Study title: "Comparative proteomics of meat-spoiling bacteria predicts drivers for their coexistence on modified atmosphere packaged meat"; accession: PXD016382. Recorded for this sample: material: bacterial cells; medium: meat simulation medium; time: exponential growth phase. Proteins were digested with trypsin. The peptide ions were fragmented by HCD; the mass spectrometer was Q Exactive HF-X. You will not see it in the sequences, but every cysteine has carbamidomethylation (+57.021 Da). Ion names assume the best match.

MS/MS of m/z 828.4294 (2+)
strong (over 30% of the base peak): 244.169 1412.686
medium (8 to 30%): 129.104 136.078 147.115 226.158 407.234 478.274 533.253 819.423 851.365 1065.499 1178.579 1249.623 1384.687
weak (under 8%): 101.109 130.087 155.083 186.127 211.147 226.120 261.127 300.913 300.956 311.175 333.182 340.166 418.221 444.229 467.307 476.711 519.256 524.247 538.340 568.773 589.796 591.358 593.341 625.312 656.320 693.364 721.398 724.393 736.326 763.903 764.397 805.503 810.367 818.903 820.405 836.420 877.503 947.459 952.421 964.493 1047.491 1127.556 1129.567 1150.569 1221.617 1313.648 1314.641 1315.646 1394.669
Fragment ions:
m/z 147.115: y1
m/z 244.169: y2
m/z 407.234: y3
m/z 478.274: y4
m/z 591.358: y5
m/z 763.903: y13^2
m/z 444.229: b4
m/z 851.365: b7
m/z 952.421: b8
m/z 476.711: b8^2
m/z 1065.499: b9
m/z 533.253: b9^2
m/z 1178.579: b10
m/z 589.796: b10^2
m/z 1249.623: b11
m/z 625.312: b11^2
m/z 1412.686: b12
m/z 129.104: y1-H2O
m/z 130.087: y1-NH3
m/z 226.158: y2-H2O
m/z 1047.491: b9-H2O
m/z 524.247: b9-H2O^2
m/z 1394.669: b12-H2O
m/z 1384.687: a12
m/z 819.423: precursor-H2O^2
m/z 261.127: internal YP
m/z 101.109: imm K
m/z 136.078: imm Y
Best match: ETGRYEDTLIAYPK, secure, 99%
Molecular formula: C74H114N18O25 | Share of listed intensity explained: 78% | Cleavages seen: 9 of 13 | Order taken from the database: T2-R4, Y5-D7